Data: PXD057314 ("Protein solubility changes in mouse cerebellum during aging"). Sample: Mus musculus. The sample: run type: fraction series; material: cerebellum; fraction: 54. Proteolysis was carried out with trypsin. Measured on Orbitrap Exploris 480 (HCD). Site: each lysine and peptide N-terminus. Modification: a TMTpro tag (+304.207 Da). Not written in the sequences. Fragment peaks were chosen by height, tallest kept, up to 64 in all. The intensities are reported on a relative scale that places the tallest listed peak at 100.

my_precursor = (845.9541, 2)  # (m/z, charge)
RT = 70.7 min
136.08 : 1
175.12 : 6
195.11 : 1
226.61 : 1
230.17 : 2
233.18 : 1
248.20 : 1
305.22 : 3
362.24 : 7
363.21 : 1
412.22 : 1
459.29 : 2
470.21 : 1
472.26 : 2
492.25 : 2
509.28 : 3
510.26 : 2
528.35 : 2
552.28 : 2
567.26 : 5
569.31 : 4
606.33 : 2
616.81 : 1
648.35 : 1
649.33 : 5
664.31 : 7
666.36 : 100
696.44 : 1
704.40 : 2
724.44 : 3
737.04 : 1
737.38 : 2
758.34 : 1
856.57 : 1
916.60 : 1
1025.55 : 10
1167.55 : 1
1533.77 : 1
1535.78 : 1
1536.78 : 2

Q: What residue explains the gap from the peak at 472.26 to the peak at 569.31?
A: Gap 97.05: proline (P), residue mass 97.05.

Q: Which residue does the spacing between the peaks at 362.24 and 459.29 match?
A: A difference of 97.05 is observed; it matches proline (P), residue mass 97.05.

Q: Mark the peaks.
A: y_1 (175.12); PP internal (195.11); cleaved tag (305.22); b_1 (362.24); PPPA internal (363.21); b_2 (459.29); PAWD internal (470.21); y_4 (472.26); PPPAE internal (492.25); a_3 (528.35); y_5-NH3 (552.28); PPAWD internal (567.26); y_5 (569.31); y_11 2+ (616.81); y_6-H2O (648.35); y_6-NH3 (649.33); PPPAWD internal (664.31); y_6 (666.36); a_5 (696.44); b_5 (724.44); b_7 (1025.55)

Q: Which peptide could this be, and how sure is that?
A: GPPPAWDPPPAER
Match probability: 0.99

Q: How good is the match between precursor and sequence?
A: Theoretical m/z 845.9472; mass error +8.1 ppm.